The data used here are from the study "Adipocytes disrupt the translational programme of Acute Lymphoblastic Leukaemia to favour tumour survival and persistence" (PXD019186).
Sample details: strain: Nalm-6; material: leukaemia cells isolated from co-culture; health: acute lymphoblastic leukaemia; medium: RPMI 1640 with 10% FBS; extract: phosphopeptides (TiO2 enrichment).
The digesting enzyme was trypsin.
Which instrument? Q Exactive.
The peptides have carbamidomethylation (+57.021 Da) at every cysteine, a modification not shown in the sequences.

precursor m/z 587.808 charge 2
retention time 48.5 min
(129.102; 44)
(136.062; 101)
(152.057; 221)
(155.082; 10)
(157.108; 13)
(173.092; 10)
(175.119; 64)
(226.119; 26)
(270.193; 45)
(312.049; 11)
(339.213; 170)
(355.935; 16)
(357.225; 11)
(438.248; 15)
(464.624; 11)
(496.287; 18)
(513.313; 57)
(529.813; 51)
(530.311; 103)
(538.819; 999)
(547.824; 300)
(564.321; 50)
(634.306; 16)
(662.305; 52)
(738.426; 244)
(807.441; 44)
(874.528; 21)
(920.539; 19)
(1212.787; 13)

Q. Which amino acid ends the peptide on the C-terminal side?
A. R (arginine).

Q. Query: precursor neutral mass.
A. Result 1173.601 Da; calc: (m/z − 1.00728) × 2.

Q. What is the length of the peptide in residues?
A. 9 amino acid residues.

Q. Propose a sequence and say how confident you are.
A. RLS[Phospho]PQPQIR, 0.99

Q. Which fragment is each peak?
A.
157.11,y1-H2O
175.12,y1
226.12,internal PQ
270.19,b2
339.21,b3-H3PO4
496.29,y4-NH3
513.31,y4
538.82,prec-H3PO4^2
564.32,b5-H3PO4
634.31,a5
662.31,b5
738.43,y6
807.44,y7-H3PO4
920.54,y8-H3PO4

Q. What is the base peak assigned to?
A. m/z 538.819, ion prec-H3PO4^2, the whole peptide after loss of phosphoric acid.